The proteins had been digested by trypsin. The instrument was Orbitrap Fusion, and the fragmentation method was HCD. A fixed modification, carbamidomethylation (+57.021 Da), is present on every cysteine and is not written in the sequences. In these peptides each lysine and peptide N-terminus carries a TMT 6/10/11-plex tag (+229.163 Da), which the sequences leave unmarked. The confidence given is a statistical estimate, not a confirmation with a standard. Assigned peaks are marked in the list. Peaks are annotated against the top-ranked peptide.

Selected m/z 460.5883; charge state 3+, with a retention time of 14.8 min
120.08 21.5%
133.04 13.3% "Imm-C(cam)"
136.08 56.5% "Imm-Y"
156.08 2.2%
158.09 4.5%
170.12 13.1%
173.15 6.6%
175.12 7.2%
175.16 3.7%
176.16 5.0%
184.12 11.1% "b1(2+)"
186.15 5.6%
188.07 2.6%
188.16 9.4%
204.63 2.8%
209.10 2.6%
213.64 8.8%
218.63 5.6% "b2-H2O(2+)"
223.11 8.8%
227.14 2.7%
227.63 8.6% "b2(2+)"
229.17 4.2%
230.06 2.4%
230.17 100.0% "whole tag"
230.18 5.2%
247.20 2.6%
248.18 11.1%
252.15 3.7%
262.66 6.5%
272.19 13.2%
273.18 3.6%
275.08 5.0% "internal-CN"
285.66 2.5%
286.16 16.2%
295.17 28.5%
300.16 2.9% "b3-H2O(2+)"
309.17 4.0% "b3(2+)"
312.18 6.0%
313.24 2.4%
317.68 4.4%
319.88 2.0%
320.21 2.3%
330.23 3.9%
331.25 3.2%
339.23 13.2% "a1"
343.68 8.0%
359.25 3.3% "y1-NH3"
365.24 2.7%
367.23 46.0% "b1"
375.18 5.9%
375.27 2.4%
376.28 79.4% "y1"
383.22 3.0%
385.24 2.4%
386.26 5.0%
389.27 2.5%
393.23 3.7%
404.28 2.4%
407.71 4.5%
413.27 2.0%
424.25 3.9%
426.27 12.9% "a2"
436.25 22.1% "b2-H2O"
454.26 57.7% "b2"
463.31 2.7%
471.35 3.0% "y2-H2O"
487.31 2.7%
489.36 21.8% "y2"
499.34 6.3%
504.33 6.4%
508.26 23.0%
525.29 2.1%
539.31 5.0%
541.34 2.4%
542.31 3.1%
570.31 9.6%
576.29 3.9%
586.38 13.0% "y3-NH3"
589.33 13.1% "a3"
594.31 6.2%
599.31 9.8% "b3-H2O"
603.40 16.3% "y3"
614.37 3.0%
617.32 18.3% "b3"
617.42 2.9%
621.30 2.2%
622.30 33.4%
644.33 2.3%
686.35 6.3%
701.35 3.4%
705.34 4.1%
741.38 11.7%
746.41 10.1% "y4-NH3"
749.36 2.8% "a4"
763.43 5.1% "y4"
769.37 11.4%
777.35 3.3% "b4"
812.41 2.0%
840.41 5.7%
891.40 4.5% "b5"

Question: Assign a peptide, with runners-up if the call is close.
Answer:
- HSYCNLK (confidence 99%)

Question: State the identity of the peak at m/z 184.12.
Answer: That's b1(2+) at m/z 184.12, in other words the first residue (H), charge 2+.